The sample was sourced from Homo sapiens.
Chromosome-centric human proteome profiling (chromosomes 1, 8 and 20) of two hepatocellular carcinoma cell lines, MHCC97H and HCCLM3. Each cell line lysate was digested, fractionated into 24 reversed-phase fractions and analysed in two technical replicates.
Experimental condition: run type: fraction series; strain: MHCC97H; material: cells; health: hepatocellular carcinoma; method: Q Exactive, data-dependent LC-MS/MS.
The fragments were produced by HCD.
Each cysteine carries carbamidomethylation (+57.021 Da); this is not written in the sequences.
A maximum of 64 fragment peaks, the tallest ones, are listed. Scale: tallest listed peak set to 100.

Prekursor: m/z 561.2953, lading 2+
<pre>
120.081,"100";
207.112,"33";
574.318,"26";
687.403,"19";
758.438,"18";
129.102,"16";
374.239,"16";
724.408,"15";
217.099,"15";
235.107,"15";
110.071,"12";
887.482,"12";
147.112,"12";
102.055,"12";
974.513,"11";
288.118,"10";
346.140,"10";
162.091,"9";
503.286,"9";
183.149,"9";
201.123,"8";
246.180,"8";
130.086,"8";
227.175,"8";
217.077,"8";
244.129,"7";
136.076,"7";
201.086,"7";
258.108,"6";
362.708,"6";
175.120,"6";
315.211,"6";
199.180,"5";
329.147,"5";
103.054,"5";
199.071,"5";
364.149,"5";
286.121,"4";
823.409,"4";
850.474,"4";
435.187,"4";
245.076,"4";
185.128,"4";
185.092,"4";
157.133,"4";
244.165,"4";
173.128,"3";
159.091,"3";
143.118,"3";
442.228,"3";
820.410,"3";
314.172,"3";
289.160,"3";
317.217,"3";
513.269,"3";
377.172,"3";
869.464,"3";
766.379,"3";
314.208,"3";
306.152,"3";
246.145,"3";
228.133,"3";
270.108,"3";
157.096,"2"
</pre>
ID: FSEALAEGAVK, secure
Modified residues: none; Elemental formula: C50H80N12O17; Precursor error: -0.3 ppm; Intensity explained: 69%; Backbone bonds with an ion: 10 of 10; Protein's organism: Homo sapiens; Observed mass: 1120.576 Da; Stretches of unproven order: none
Ions assigned: 102.055 imm(E), 120.081 imm(F), 129.102 y1-H2O, 130.086 y1-NH3, 147.112 y1, 157.133 int(AL-CO), 185.128 int(AL), 201.086 int(EA), 207.112 a2, 217.099 b2-H2O, 228.133 int(GAV), 235.107 b2, 246.180 y2, 258.108 int(AEG), 270.108 int(SEA-H2O), 288.118 int(SEA), 314.172 int(EAL), 317.217 y3, 329.147 int(AEGA), 346.140 b3-H2O, 364.149 b3, 374.239 y4, 435.187 b4, 503.286 y5, 574.318 y6, 687.403 y7, 758.438 y8, 869.464 y9-H2O, 887.482 y9, 974.513 y10